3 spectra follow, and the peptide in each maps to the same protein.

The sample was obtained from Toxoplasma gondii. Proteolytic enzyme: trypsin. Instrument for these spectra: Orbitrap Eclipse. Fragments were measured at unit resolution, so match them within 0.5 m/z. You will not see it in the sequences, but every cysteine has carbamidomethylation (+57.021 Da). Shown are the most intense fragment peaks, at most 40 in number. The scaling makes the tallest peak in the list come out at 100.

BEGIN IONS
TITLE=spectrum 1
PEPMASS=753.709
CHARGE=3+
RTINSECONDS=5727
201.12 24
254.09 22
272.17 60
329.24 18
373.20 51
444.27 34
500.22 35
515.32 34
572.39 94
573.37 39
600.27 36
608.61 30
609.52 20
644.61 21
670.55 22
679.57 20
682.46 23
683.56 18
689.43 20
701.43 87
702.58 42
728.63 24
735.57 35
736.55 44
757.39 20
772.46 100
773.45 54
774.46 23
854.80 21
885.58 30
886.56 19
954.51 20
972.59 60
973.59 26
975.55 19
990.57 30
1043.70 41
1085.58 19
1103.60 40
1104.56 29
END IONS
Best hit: EGSEDVASASGLLASLAEGAATPR, 0.99
Ion assignments:
| m/z | ion |
|---|---|
| 272.17 | y2 +PR |
| 373.20 | y3 +T |
| 444.27 | y4 +A |
| 515.32 | y5 +A |
| 572.39 | y6 +G |
| 701.43 | y7 +E |
| 772.46 | y8 +A |
| 885.58 | y9 +L |
| 972.59 | y10 +S |
| 1043.70 | y11 +A |
| 990.57 | b11 |
| 1103.60 | b12 +L |
| 644.61 | b14^2 +LA |
| 954.51 | y10-H2O |
| 500.22 | b5-H2O |
| 757.39 | b8-H2O |
| 1085.58 | b12-H2O |
| 735.57 | b16-H2O^2 |
| 573.37 | y6+i |
| 702.58 | y7+i |
| 773.45 | y8+i |
| 886.56 | y9+i |
| 973.59 | y10+i |
| 1104.56 | b12+i |

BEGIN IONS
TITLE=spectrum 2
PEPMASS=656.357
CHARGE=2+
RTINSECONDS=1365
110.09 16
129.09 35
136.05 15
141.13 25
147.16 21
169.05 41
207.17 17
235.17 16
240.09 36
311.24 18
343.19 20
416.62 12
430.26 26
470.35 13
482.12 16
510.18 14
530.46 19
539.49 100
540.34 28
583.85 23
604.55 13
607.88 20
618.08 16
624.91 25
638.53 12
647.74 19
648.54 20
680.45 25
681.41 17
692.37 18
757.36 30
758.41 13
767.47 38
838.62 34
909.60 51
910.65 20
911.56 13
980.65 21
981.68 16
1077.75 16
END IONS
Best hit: YAPAAASPSHLVK, 0.99
Ion assignments:
| m/z | ion |
|---|---|
| 147.16 | y1 +K |
| 680.45 | y6 |
| 767.47 | y7 +S |
| 838.62 | y8 +A |
| 909.60 | y9 +A |
| 980.65 | y10 +A |
| 1077.75 | y11 +P |
| 539.49 | y11^2 |
| 235.17 | b2 +YA |
| 129.09 | y1-H2O |
| 207.17 | a2 |
| 647.74 | p-H2O^2 |
| 110.09 | H immonium |
| 910.65 | y9+i |
| 981.68 | y10+i |

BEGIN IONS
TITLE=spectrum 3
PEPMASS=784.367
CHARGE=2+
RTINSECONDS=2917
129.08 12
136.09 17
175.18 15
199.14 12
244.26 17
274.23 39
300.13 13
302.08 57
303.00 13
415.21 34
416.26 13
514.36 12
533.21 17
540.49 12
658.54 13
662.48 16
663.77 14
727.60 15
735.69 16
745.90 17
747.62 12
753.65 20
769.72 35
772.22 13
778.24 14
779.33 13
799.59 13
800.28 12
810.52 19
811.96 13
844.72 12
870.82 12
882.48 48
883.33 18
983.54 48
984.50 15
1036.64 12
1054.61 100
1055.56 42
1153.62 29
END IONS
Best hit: DGELVATGYESGDVR, 0.99
Ion assignments:
| m/z | ion |
|---|---|
| 175.18 | y1 +R |
| 274.23 | y2 +V |
| 533.21 | y5 +SGD |
| 662.48 | y6 +E |
| 882.48 | y8 +GY |
| 983.54 | y9 +T |
| 1054.61 | y10 +A |
| 1153.62 | y11 +V |
| 302.08 | b3 +DGE |
| 415.21 | b4 +L |
| 514.36 | b5 +V |
| 136.09 | Y immonium |
| 416.26 | b4+i |
| 883.33 | y8+i |
| 984.50 | y9+i |
| 1055.56 | y10+i |

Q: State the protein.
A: Transducin beta-like protein TBL1 (TBL1, A0A125YX34).

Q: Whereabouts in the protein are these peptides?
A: EGSEDVASASGLLASLAEGAATPR (98-121), YAPAAASPSHLVK (122-134), DGELVATGYESGDVR (367-381).

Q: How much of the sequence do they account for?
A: Covered: 52 of 794 residues = 7%.